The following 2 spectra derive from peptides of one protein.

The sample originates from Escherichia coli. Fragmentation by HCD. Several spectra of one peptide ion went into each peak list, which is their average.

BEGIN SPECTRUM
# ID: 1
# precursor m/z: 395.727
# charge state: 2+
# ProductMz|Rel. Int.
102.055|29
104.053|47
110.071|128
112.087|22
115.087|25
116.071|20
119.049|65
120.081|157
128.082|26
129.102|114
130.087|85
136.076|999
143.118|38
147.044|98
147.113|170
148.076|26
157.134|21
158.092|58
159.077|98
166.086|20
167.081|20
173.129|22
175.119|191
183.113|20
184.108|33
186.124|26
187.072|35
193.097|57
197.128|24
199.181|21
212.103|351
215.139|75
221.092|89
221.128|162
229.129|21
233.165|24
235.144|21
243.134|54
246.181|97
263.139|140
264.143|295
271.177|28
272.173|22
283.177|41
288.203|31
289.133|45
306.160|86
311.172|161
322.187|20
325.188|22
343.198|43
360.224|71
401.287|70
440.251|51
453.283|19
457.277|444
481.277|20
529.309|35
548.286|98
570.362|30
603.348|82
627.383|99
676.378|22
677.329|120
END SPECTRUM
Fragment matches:
- 136.076: immonium Y
- 457.277: y4
- 147.113: y1
- 311.172: internal-PNV
- 129.102: y1-18
- 627.383: y6
- 246.181: y2
- 221.092: b2
- 130.087: y1-17
- 360.224: y3
- 193.097: a2
- 440.251: y4-17
- 343.198: y3-17
- 570.362: y5
- 325.188: internal-LPN
Likeliest peptide: YGLPNVK [99%]

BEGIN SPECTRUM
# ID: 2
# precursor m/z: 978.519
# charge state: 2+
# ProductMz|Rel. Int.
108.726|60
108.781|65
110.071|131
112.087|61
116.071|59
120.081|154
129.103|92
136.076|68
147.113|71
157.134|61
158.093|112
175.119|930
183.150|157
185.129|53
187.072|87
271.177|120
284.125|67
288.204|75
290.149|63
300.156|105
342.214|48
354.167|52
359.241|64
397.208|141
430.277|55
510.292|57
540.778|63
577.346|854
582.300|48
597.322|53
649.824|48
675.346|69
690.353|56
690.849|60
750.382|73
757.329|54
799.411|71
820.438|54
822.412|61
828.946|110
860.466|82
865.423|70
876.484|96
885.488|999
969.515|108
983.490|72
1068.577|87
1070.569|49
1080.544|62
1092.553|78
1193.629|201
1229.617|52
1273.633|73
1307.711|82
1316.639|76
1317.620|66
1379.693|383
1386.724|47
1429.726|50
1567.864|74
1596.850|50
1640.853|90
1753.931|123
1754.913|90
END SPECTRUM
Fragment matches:
- 885.488: y16^2
- 175.119: y1
- 577.346: y5
- 1379.693: b13
- 120.081: immonium F
- 397.208: b4
- 110.071: immonium H
- 271.177: y2-17
- 158.093: y1-17
- 828.946: y15^2
- 969.515: parent-18^2
- 300.156: b3
- 876.484: y16-18^2
- 187.072: b2
- 1092.553: y10-17
- 1316.639: y12-17
- 288.204: y2
- 799.411: b15^2
- 865.423: y8-17
- 359.241: y3
- 290.149: internal-FAA
- 157.134: internal-AL-28
- 112.087: immonium R-17
- 690.849: b13^2 iso1
- 510.292: b5
- 690.353: b13^2
- 430.277: y4
- 820.438: y15-17^2
- 185.129: internal-AL
- 1429.726: y13-17
- 342.214: y3-17
Likeliest peptide: ADLPLLSHNLPADFAALR plus a sodium ion in place of a proton (+21.982 Da), site not determined [99%]

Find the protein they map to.
Threonine synthase (thrC, P00934).

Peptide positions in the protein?
YGLPNVK (146-152), ADLPLLSHNLPADFAALR (404-421).

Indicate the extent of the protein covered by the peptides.
25 of 428 amino acid residues (6%).